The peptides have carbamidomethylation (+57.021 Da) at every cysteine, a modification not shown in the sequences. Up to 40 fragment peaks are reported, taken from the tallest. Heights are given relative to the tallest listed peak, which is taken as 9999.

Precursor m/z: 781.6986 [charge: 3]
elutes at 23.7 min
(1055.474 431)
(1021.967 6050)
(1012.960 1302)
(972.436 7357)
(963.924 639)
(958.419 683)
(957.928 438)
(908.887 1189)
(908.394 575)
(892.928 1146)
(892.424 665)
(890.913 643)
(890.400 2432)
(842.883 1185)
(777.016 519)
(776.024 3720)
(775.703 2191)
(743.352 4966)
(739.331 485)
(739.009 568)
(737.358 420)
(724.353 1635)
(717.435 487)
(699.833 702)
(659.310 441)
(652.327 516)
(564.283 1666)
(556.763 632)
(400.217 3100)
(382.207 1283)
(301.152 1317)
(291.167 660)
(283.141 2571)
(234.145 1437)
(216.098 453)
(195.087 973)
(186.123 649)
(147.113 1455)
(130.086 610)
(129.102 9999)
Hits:
  DGKVCVSAERENRYDCLGSK (0.90)
PTMs: only the fixed ones
Chemical formula: C94H155N31O35S2
Precursor mass error: -0.2 ppm
Share of listed intensity explained: 87%
Source protein: Outer dense fiber protein 1 (ODF1, Q14990)
Residues: 145-164
Taxon: Homo sapiens
Assignments:
y1-H2O	129.102
y1-NH3	130.086
y1	147.113
internal GK	186.123
y2	234.145
b3-H2O	283.141
y3	291.167
b3	301.152
b4-H2O	382.207
b4	400.217
y9++	556.763
y5	564.283
b6	659.310
y18+++	724.353
y19+++	743.352
parent-H2O+++	775.703
parent-NH3+++	776.024
y14++	842.883
b15++	890.400
y15++	892.424
y15++ iso1	892.928
y16-NH3++	963.924
y16++	972.436
y17-H2O++	1012.960
y17++	1021.967
b18++	1055.474

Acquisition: Taxon: Homo sapiens. Sample details: material: ejaculated spermatozoa. The peptides result from digestion with trypsin. The fragmentation method was HCD.